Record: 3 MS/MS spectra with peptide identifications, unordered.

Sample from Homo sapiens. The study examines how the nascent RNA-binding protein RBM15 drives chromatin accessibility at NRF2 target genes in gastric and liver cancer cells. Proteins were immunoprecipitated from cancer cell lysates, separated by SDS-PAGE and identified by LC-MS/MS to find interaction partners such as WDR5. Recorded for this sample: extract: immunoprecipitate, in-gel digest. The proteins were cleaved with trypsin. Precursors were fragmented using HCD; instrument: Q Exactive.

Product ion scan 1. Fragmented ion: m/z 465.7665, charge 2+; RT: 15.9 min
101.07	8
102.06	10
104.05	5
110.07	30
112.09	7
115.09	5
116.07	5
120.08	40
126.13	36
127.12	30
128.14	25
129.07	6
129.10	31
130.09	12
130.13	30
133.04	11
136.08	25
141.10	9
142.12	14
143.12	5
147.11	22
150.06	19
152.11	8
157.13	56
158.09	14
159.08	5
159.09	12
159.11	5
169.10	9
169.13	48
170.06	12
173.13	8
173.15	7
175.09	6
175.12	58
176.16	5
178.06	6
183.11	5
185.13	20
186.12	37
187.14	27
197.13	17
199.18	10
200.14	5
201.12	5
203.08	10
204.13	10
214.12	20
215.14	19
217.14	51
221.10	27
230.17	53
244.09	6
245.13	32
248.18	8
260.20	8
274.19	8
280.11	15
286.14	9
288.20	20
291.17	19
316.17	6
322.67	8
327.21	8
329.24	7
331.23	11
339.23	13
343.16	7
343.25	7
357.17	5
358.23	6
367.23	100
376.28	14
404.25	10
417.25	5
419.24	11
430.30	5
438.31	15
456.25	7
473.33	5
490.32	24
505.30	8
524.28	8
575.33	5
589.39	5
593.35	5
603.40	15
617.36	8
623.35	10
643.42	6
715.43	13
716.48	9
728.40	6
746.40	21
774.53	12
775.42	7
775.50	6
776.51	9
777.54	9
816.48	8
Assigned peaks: 102.06 is immonium E, 129.10 is y_1-18, 130.09 is y_1-17, 147.11 is y_1, 157.13 is a_2, 185.13 is b_2, 186.12 is y_2-18, 204.13 is y_2, 291.17 is y_3, 404.25 is y_4, 617.36 is y_6, 728.40 is y_7-18, 746.40 is y_7
Suggested sequence: ALENVLSGK
ID confidence: good, 90%
Monoisotopic mass: 929.5182 Da
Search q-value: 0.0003

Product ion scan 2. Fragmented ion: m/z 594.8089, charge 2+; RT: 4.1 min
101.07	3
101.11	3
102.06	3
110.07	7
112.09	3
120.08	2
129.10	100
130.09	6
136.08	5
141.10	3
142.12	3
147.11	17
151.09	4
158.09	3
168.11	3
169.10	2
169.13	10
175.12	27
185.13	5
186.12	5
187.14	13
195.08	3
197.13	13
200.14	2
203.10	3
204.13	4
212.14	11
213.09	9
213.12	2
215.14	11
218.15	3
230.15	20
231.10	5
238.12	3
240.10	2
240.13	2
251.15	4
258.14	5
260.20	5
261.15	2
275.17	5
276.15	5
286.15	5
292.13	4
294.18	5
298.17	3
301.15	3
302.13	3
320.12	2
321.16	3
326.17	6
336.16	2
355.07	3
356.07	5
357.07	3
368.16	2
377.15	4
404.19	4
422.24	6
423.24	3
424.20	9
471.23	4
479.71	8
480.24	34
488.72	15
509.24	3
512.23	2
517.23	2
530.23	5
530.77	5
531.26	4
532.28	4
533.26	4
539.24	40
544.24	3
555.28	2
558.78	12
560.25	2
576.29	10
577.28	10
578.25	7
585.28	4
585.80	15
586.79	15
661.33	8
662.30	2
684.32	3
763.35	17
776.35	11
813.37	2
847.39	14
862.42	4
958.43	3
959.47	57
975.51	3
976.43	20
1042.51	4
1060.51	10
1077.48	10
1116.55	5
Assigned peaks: 101.07 is immonium Q, 101.11 is a_1, 102.06 is immonium E, 129.10 is y_1-18, 130.09 is y_1-17, 147.11 is y_1, 212.14 is b_2-18, 213.12 is b_2-17, 230.15 is b_2, 258.14 is y_2-18, 276.15 is y_2, 298.17 is int(TPV), 471.23 is y_8-18^2, 480.24 is y_8^2, 530.77 is y_9^2, 533.26 is y_4, 555.28 is int(PVTEQ), 585.80 is p-18^2, 662.30 is y_5, 684.32 is int(PVTEQE), 763.35 is y_6, 862.42 is y_7, 959.47 is y_8, 1042.51 is b_9, 1060.51 is y_9
Suggested sequence: KTPVTEQEEK
ID confidence: firm, 99%
Monoisotopic mass: 1187.6034 Da
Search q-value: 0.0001
Apparently also in the isolation window: ITEADEKNDR/2 at m/z 595.79, with 175.12 is y_1, 215.14 is b_2, 404.19 is y_3, 532.28 is y_4, 661.33 is y_5, 776.35 is y_6, 847.39 is y_7, 976.43 is y_8, 1077.48 is y_9

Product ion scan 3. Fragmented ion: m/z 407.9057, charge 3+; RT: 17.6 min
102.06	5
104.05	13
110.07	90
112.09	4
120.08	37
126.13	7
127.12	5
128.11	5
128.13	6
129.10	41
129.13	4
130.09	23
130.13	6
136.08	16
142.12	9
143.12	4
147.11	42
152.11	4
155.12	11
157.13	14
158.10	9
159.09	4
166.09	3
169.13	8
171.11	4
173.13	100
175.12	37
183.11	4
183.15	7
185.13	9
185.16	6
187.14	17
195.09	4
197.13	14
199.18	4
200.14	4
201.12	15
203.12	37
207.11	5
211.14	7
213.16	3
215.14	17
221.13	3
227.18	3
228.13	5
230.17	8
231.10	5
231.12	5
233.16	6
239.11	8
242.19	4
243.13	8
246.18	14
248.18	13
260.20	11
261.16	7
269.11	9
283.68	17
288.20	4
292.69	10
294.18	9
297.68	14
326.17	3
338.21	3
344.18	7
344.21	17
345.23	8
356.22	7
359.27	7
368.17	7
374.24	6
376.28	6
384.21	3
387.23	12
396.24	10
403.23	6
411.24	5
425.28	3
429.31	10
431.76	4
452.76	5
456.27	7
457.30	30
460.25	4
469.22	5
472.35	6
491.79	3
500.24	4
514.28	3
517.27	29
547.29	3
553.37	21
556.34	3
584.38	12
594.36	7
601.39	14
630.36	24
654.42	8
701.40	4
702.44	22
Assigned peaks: 104.05 is immonium M, 110.07 is immonium H, 129.10 is y_1-18, 130.09 is y_1-17, 147.11 is y_1, 173.13 is a_2, 183.11 is b_2-18, 201.12 is b_2, 242.19 is y_2-18, 260.20 is y_2, 294.18 is int(PPV), 326.17 is b_6-18^2, 359.27 is y_3, 368.17 is int(VMH), 387.23 is y_7-18^2, 396.24 is y_7^2, 452.76 is y_8-18^2, 469.22 is int(VMHT), 553.37 is y_5, 654.42 is y_6
Suggested sequence: SLVMHTPPVLK
ID confidence: firm, 99%
Monoisotopic mass: 1220.6951 Da
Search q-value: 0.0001